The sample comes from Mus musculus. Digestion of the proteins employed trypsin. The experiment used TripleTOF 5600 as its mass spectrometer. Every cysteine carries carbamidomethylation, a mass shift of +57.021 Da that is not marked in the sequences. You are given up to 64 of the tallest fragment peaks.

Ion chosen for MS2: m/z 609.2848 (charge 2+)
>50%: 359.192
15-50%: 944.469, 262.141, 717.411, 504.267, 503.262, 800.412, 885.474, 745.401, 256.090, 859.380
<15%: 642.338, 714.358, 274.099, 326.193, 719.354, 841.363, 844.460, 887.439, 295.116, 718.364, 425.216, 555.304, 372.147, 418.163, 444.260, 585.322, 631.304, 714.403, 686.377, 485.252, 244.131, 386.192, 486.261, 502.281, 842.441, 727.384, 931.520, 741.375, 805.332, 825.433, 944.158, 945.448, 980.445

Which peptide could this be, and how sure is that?
* GSEGSGTSPVPDK (prob. 99%)

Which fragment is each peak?
* 244.131 = y2-18
* 256.090 = b3-18
* 262.141 = y2
* 274.099 = b3
* 359.192 = y3
* 418.163 = b5
* 555.304 = y5
* 642.338 = y6
* 800.412 = y8
* 841.363 = b10-18
* 859.380 = b10
* 887.439 = y9
* 944.469 = y10

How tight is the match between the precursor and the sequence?
Theory gives m/z 609.2859; the error is then -1.7 ppm.

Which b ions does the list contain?
b3, b5 and b10.